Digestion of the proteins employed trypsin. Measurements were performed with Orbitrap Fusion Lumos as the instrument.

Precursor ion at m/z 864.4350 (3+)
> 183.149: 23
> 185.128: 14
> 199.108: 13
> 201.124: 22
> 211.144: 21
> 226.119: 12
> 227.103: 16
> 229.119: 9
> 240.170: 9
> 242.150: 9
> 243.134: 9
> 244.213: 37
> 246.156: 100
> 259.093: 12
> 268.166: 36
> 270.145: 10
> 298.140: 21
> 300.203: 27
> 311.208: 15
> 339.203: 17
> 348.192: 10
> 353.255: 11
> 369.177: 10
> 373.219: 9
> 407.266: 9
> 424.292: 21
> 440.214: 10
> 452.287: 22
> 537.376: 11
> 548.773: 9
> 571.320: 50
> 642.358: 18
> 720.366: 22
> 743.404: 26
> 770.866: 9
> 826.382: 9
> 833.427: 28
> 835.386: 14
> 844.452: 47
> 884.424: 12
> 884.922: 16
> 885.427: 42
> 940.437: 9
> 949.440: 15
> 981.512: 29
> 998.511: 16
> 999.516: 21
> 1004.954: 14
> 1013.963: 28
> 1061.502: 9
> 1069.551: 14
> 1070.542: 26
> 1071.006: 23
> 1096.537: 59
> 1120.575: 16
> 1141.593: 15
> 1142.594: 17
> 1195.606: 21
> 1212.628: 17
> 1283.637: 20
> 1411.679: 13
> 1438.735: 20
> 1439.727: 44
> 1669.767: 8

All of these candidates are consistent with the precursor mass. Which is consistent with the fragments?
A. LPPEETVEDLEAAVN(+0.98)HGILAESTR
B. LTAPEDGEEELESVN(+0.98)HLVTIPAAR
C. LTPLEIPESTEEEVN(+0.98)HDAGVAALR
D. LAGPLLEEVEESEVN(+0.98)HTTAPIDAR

The answer is D, LAGPLLEEVEESEVN(+0.98)HTTAPIDAR. Number of matched b and y ions: 1 for A, 1 for B, 0 for C and 20 for D.

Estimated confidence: 99%
Fragment annotation:
  183.15 int(PL-CO)
  185.13 b2
  201.12 int(EV-CO)
  211.14 int(PL)
  226.12 int(AGP)
  229.12 int(EV)
  242.15 b3
  243.13 int(LE)
  246.16 y2
  259.09 int(EE)
  268.17 int(GPL)
  270.15 int(TAP)
  311.21 a4
  339.20 b4
  424.29 a5
  452.29 b5
  548.77 y10^2+
  571.32 y5
  642.36 y6
  743.40 y7
  770.87 y14^2+
  826.38 y15-H2O^2+
  835.39 y15^2+
  844.45 y8
  884.92 y16^2+
  940.44 y17-H2O^2+
  949.44 y17^2+
  981.51 y9
  1004.95 y18-H2O^2+
  1013.96 y18^2+
  1061.50 y19-H2O^2+
  1096.54 y10
  1195.61 y11
  1411.68 y13
  1669.77 y15